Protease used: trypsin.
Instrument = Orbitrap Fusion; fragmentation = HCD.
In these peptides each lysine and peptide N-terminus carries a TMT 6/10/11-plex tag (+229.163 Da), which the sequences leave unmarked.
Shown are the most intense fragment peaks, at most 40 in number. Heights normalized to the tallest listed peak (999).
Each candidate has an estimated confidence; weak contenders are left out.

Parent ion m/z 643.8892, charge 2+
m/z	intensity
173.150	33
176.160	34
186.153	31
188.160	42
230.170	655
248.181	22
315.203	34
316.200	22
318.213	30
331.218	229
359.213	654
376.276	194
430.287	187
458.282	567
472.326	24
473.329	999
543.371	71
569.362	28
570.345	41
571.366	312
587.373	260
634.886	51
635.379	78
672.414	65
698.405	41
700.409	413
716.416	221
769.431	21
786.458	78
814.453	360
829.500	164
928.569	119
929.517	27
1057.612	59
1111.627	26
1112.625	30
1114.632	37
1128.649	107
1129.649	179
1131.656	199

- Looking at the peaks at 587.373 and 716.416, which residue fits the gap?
  Gap 129.043: glutamate (E), residue mass 129.043.

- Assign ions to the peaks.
  y1 376.276, y2 473.329, y3 587.373, y4 716.416, y5 829.500, y6 928.569, b1 359.213, b2 458.282, b3 571.366, b4 700.409, b5 814.453, y3-H2O 569.362, y3-NH3 570.345, y4-H2O 698.405, a1 331.218, a2 430.287, a3 543.371, a4 672.414, a5 786.458, prec-H2O^2 634.886, prec-NH3^2 635.379, whole tag 230.170

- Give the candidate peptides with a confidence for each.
  EVIENPK (confident)

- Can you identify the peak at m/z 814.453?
  Ion: b5. m/z: 814.453. Corresponds to the first 5 residues (EVIEN), charge 1+.

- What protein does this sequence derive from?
  RE03785p (Ugt37D1, Q8SZD9), residues 439 to 445.